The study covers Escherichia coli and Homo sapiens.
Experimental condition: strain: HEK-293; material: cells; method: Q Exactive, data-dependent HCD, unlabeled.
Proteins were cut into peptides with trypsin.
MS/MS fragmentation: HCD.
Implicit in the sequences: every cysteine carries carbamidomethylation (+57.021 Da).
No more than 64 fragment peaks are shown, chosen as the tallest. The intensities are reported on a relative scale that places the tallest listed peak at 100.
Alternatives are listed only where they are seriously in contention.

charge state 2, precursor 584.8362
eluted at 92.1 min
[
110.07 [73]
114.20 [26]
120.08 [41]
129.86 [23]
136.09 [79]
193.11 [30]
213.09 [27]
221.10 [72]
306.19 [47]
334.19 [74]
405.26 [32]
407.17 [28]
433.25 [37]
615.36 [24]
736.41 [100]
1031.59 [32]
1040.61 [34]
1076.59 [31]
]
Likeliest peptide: no confident match